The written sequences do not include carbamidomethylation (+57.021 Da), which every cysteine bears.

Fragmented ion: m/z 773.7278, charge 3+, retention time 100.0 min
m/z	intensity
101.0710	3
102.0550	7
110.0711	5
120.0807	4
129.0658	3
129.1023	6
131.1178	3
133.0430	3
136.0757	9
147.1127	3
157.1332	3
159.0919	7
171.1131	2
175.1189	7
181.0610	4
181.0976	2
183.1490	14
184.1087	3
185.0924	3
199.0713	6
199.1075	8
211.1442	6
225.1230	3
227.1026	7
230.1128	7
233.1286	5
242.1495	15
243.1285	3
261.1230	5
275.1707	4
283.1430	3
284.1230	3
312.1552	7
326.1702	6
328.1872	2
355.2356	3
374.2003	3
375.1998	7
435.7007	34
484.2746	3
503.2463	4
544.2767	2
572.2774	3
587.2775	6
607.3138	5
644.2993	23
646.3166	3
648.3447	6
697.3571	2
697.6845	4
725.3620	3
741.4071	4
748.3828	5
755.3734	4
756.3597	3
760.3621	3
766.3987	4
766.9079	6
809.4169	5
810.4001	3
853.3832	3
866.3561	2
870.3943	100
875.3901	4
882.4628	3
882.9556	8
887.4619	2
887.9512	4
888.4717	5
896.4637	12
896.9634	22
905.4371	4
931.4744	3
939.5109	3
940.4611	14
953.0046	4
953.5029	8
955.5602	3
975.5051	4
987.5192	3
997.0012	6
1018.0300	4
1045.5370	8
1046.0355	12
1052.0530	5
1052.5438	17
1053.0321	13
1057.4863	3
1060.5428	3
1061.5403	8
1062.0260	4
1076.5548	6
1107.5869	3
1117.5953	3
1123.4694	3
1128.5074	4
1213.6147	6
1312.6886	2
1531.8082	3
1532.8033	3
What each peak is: 147.1127 -> y1, 275.1707 -> y3, 748.3828 -> y8, 975.5051 -> y10, 1076.5548 -> y11, 1213.6147 -> y12, 607.3138 -> y12²⁺, 1312.6886 -> y13, 809.4169 -> y16²⁺, 882.9556 -> y17²⁺, 940.4611 -> y18²⁺, 997.0012 -> y19²⁺, 1045.5370 -> y20²⁺, 697.3571 -> y20³⁺, 129.0658 -> b2, 230.1128 -> b3, 129.1023 -> y1-H2O, 755.3734 -> b8-H2O, 101.0710 -> a2, 110.0711 -> imm H, 120.0807 -> imm F, 136.0757 -> imm Y, 1046.0355 -> y20²⁺ 13C
Plausible peptides:
1) GATPIDFAYAVHTNIGDTTVGAK, probability 0.99
Modifications: none
Formula: C103H159N27O34
Calculated monoisotopic mass: 2318.1543 Da
Precursor error: +3.1 ppm
Share of listed intensity explained: 20%
Backbone bonds with an ion: 13 of 22
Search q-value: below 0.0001
Measured neutral mass: 2318.162 Da
Order taken from the database: G1-A2, A8-A10, N14-I15, G16-V20, G21-A22
Another precursor seems to contribute: LQLEKEFGDKIETPYLESVPEGPDAER/4 at m/z 773.14, with 175.1189 -> y1, 242.1495 -> b2, 355.2356 -> b3, 375.1998 -> y3, 484.2746 -> b4, 587.2775 -> y5, 644.2993 -> y6, 870.3943 -> y8, 1531.8082 -> b13

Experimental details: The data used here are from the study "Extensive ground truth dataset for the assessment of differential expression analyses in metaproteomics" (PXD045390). Cleaved with trypsin. Run on Orbitrap Exploris 480, fragmented with HCD.